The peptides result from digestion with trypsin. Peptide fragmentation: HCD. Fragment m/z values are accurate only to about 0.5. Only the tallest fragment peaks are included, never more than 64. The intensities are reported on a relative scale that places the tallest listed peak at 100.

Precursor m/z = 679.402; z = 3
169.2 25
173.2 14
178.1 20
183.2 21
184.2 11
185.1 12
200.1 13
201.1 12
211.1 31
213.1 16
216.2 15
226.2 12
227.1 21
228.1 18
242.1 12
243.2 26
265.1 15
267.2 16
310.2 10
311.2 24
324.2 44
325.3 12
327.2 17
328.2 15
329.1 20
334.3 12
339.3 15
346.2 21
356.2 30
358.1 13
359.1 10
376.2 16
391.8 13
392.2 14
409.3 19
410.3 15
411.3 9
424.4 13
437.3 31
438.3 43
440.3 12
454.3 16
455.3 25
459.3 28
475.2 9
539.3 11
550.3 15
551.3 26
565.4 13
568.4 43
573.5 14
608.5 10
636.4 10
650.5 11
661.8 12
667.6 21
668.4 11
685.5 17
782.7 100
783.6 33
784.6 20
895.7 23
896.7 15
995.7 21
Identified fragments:
ion	m/z
y3 +QAK	346.2
y4 +L	459.3
y6 +LL	685.5
y7 +P	782.7
y7²⁺	391.8
y8 +L	895.7
b2 +QN	243.2
b3 +L	356.2
b4 +V	455.3
b5 +L	568.4
b4-H2O	437.3
b4-NH3	438.3
b5-H2O	550.3
b5-NH3	551.3
b6-NH3	650.5
y7 isotope	783.6
y8 isotope	896.7
Match: QNLVLVC[Carbamidomethyl]SQVLPLLLQAK (near certain, 99%)
Modifications: carbamidomethylation on C7
Calculated mass: 2035.1864 Da
Explained intensity: 40%
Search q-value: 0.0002